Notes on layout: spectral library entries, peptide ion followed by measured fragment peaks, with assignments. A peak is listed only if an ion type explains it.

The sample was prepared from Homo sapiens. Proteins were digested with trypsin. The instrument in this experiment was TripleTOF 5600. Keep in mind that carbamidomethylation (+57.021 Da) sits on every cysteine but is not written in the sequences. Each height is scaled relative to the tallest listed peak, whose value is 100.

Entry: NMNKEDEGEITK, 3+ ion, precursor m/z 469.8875
84.0454 <20%> imm. E-H2O
86.0973 <22%> imm. L/I
88.0392 <27%> imm. D
102.0573 <32%> imm. E
129.1025 <29%> y(1)-H2O
130.0878 <30%> y(1)-NH3
147.1139 <20%> y(1)
218.0931 <53%> a(2)
229.0647 <50%> b(2)-NH3
237.1320 <23%> y(4)-NH3++
246.0933 <32%> b(2)
248.1654 <67%> y(2)
361.2404 <41%> y(3)
464.2206 <29%> parent-NH3+++
490.2937 <26%> y(4)
524.7663 <44%> y(9)++
547.3165 <100%> y(5)
573.2783 <43%> y(10)-NH3++
581.7768 <50%> y(10)++
647.3198 <55%> y(11)++
676.3600 <41%> y(6)
791.3945 <41%> y(7)
920.4468 <61%> y(8)
Confidence in the match: secure, 99%

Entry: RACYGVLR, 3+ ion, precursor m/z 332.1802
86.0970 <6%> imm. L/I
175.1205 <27%> y(1)
194.5930 <6%> b(3)++
271.1789 <6%> y(2)-NH3
288.2073 <58%> y(2)
304.6375 <14%> b(5)++
360.1827 <13%> a(3)
387.2727 <35%> y(3)
388.1724 <69%> b(3)
444.2977 <100%> y(4)
551.2363 <15%> b(4)
607.3497 <9%> y(5)
608.2602 <36%> b(5)
Confidence in the match: secure, 98%